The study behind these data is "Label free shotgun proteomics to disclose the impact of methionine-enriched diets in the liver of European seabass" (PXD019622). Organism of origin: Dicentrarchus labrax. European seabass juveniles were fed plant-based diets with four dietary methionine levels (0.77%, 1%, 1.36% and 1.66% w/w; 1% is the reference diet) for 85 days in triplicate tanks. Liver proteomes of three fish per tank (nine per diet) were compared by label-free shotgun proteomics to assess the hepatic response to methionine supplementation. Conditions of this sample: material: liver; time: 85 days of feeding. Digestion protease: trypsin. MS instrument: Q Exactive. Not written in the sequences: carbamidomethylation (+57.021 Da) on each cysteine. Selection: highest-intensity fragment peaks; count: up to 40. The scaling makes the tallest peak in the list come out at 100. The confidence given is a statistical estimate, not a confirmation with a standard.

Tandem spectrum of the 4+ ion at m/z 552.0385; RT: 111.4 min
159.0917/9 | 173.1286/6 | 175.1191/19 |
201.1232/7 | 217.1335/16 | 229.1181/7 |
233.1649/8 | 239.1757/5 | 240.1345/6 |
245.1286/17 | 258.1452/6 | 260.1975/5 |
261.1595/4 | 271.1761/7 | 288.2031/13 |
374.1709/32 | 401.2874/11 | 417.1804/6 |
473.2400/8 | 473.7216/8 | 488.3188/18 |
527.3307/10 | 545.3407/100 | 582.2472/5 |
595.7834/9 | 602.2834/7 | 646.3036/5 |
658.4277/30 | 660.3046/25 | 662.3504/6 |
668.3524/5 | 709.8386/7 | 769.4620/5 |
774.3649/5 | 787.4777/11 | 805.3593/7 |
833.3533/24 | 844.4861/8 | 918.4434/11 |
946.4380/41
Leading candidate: VTEHDGGHLPFEVEIGSLIR
Confidence: 0.99
Competing matches: none
Modified residues: none
Error: +1.0 ppm
Intensity explained: 88%
Protein: Beta-glucuronidase (LOC127364020, A0A8C4ESW4)
Position in protein: 150-169
Taxon: Dicentrarchus labrax
Explained peaks:
173.1286,a2
175.1191,y1
201.1232,b2
217.1335,internal-PF-CO
229.1181,internal-EV
240.1345,internal-IGS-H2O
245.1286,internal-PF
258.1452,internal-IGS
271.1761,y2-NH3
288.2031,y2
374.1709,internal-PFE
401.2874,y3
417.1804,b8 2+
473.2400,internal-PFEV
473.7216,b9 2+
488.3188,y4
527.3307,y5-H2O
545.3407,y5
582.2472,b5
595.7834,b11 2+
602.2834,b17 3+
658.4277,y6
660.3046,b12 2+
709.8386,b13 2+
769.4620,y7-H2O
774.3649,b14 2+
805.3593,a8
833.3533,b8
918.4434,a9
946.4380,b9